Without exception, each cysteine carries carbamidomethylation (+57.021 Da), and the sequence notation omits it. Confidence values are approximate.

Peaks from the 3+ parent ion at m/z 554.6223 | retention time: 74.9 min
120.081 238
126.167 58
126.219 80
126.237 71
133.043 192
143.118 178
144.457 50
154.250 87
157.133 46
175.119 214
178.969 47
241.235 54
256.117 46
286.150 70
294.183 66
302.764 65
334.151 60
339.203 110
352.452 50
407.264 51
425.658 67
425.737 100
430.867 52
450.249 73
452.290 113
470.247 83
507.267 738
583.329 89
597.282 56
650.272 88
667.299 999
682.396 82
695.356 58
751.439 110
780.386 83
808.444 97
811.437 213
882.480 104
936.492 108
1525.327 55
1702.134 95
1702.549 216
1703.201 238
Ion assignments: 175.119 = y1 | 450.249 = y3 | 507.267 = y4 | 667.299 = y5 | 334.151 = y5^2+ | 780.386 = y6 | 470.247 = b4 | 583.329 = b5 | 682.396 = b6 | 811.437 = b7 | 882.480 = b8 | 286.150 = y2-17 | 650.272 = y5-17 | 339.203 = internal-PLQ | 452.290 = internal-PLQL | 120.081 = imm F | 133.043 = imm C(cam)
Best hit: MPLQLVEALCGFQR [firm]
Chemical formula: C73H120N20O20S2
Calculated mass: 1660.8429 Da
Precursor mass error: +1.3 ppm
Cleavages seen: 9 of 13
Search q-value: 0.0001
Source protein: DnaJ-like-2, isoform A (Droj2, Q9VFV9)
Location: 268-281

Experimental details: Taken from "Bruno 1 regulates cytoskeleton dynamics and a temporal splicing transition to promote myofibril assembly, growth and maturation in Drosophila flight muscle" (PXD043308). The sample originates from Drosophila melanogaster. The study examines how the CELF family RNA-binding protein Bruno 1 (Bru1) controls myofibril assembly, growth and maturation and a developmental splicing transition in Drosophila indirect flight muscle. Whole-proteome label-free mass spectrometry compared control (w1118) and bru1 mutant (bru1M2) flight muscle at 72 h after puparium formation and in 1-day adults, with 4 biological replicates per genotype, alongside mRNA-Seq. Proteins were proteolysed with trypsin. For these measurements the instrument was Q Exactive HF and fragmentation was done by HCD.